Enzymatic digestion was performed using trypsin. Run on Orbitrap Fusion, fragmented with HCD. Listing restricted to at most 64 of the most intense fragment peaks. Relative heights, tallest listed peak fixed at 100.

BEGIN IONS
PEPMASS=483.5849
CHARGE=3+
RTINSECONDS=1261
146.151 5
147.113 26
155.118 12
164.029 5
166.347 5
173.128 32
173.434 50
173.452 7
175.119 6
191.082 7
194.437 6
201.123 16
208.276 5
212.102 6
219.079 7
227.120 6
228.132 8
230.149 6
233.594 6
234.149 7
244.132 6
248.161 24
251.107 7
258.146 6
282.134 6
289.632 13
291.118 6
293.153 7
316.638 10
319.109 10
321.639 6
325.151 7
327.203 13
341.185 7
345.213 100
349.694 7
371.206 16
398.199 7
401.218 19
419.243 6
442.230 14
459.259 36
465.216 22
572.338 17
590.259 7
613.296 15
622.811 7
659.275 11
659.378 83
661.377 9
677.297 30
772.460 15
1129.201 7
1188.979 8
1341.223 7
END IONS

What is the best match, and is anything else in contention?
M[Oxidation]AKDQSLSLNPTK (confidence 99%)

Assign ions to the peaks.
147.113: y1
173.128: internal SL-CO
191.082: a2
201.123: internal SL
212.102: internal NP
219.079: b2
228.132: internal LN
230.149: y2-H2O
248.161: y2
327.203: y3-H2O
345.213: y3
442.230: y4-NH3
459.259: y4
572.338: y5
590.259: b5
613.296: b6-CH4SO
659.275: b6-H2O
659.378: y6
677.297: b6
772.460: y7